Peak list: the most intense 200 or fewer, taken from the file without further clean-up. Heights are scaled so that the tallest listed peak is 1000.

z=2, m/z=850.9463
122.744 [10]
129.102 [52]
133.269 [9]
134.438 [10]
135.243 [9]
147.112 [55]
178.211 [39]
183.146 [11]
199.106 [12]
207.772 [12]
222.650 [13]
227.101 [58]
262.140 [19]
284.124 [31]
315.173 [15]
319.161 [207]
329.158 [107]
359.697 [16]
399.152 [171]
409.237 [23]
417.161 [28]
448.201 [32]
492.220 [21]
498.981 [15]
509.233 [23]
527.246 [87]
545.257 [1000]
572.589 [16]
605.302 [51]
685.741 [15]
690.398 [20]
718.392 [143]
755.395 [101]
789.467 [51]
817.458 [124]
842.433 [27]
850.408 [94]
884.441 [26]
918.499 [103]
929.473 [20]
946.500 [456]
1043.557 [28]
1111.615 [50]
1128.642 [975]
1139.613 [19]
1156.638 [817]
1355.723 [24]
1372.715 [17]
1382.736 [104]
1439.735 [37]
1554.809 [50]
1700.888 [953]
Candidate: RGDYILVEPIPEGDK (99%)
Mods: none; Chemical formula: C76H121N19O25; Mass error: -0.0 ppm; Explained intensity: 92%; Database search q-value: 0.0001; Protein: Probable RNA-binding protein EIF1AD (LOC113491798, A0A7E5V917); Protein's organism: Trichoplusia ni; Residues whose order the peaks leave open: R1-D3
Peaks accounted for: 129.10 y1-H2O | 147.11 y1 | 199.11 EP-CO internal | 227.10 EP internal | 262.14 y2 | 284.12 PEG internal | 319.16 y3 | 329.16 b3 | 399.15 PEGD internal | 409.24 b7(2+) | 448.20 y4 | 492.22 b4 | 527.25 y5-H2O | 545.26 y5 | 605.30 b5 | 690.40 a6 | 718.39 b6 | 755.40 y7 | 789.47 a7 | 817.46 b7 | 842.43 parent-NH3(2+) | 884.44 y8 | 929.47 b8-NH3 | 946.50 b8 | 1043.56 b9 | 1128.64 a10 | 1139.61 b10-NH3 | 1156.64 b10 | 1355.72 y12-NH3 | 1372.72 y12 | 1382.74 b12 | 1439.74 b13 | 1554.81 b14 | 1700.89 parent

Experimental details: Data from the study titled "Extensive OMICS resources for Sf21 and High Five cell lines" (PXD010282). The study's record names Spodoptera frugiperda and Trichoplusia ni. Sample conditions: strain: High Five; material: cells; extract: tryptic peptides, high pH reversed-phase prefractionated; method: MaxQuant Andromeda peak list, HCD FTMS. Enzymatic digestion was performed using trypsin. Note that fragments of known charge are reported as if singly charged.